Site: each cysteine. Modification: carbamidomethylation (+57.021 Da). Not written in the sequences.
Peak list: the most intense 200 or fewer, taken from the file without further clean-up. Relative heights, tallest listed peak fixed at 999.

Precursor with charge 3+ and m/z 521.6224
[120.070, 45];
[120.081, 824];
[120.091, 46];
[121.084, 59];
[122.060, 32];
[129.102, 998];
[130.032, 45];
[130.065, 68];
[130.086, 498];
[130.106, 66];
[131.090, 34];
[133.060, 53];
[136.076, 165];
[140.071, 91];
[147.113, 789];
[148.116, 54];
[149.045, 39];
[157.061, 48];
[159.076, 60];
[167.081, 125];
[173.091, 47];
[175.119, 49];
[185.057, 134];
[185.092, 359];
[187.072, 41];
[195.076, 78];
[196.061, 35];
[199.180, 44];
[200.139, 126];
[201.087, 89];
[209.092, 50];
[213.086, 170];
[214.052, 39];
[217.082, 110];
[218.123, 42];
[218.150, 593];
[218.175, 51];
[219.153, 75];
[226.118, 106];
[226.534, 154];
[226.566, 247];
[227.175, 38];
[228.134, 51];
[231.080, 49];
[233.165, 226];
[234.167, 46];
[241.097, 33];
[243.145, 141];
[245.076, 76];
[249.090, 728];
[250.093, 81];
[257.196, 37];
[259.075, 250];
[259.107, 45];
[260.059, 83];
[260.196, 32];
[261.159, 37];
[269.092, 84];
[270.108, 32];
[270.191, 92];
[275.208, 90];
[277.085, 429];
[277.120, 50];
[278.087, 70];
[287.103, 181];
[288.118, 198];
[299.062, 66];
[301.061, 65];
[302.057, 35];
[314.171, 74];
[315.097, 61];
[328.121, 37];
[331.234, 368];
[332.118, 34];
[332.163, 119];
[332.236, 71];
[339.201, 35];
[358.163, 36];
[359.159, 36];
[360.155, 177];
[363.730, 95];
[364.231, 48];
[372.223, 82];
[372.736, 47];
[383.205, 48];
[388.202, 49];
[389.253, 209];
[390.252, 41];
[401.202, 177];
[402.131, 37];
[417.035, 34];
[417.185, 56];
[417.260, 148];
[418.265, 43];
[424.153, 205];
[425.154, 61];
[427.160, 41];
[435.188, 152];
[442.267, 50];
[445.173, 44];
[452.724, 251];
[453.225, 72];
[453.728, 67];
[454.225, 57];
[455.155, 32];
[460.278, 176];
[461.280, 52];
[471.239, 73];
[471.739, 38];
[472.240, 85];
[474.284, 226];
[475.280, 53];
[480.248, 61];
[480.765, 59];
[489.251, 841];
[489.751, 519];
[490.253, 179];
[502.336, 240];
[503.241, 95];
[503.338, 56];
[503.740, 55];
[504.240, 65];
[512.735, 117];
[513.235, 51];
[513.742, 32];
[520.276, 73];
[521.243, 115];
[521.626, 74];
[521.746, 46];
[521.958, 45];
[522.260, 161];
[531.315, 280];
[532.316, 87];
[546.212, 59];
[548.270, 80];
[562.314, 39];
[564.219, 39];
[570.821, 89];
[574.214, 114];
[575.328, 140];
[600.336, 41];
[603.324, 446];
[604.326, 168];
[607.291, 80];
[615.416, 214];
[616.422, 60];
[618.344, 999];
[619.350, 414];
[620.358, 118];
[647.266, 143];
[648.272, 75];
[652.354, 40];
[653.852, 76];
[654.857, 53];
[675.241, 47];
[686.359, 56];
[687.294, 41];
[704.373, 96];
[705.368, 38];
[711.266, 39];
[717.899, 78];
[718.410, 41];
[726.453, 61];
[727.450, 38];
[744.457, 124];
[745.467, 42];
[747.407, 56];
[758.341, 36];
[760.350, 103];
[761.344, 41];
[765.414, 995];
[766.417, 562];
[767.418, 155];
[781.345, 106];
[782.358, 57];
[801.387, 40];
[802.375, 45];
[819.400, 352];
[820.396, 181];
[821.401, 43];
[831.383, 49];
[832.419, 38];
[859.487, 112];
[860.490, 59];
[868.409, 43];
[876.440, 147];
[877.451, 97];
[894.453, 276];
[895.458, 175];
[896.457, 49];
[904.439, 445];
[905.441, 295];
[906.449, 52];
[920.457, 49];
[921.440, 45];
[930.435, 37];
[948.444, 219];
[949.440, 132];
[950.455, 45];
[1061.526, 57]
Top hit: RIFGETDELINKK, 99%
Modifications: none
Calculated monoisotopic mass: 1561.8464 Da
Mass error: -0.7 ppm
Share of listed intensity explained: 30%
Bond coverage: 11 of 12
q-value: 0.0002
Source protein: Triosephosphate isomerase (tpiA, A0ABX5QTV0)
Position in protein: 89-101
Species: Fervidobacterium changbaicum
Neutral mass: 1561.845 Da
Order not shown by the fragments: R1-I2
Ions assigned: 120.081 (F immonium); 121.084 (F immonium isotope); 129.102 (y1-H2O); 130.086 (y1-NH3); 131.090 (y1-NH3 isotope); 147.113 (y1); 148.116 (y1 isotope); 257.196 (y2-H2O); 270.108 (GET-H2O internal); 270.191 (b2); 275.208 (y2); 288.118 (GET internal); 358.163 (DEL internal); 363.730 (y6-H2O 2+); 364.231 (y6-H2O 2+ isotope); 372.223 (y3-NH3); 372.736 (y6 2+); 389.253 (y3); 401.202 (b7-H2O 2+); 417.260 (b3); 418.265 (b3 isotope); 435.188 (FGET internal); 474.284 (b4); 480.765 (y8 2+); 502.336 (y4); 503.338 (y4 isotope); 521.626 (precursor 3+); 521.958 (precursor 3+ isotope); 575.328 (a5); 603.324 (b5); 604.326 (b5 isotope); 615.416 (y5); 616.422 (y5 isotope); 686.359 (b6-H2O); 704.373 (b6); 726.453 (y6-H2O); 744.457 (y6); 745.467 (y6 isotope); 801.387 (b7-H2O); 802.375 (b7-NH3); 819.400 (b7); 820.396 (b7 isotope); 821.401 (b7 2nd isotope); 859.487 (y7); 860.490 (y7 isotope); 930.435 (b8-H2O); 948.444 (b8); 949.440 (b8 isotope); 1061.526 (b9)
Likely co-fragmented peptide: M[Oxidation]EFSAELAK [z=2] - 218.150 (y2); 277.085 (b2); 331.234 (y3); 424.153 (b3); 460.278 (y4); 531.315 (y5); 618.344 (y6); 711.266 (b6); 765.414 (y7); 894.453 (y8)

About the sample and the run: organism=Fervidobacterium changbaicum. Conditions of this sample: strain: CBS-1; genome: CP026721. Enzyme: trypsin. The mass spectrometer was Orbitrap Exploris 480.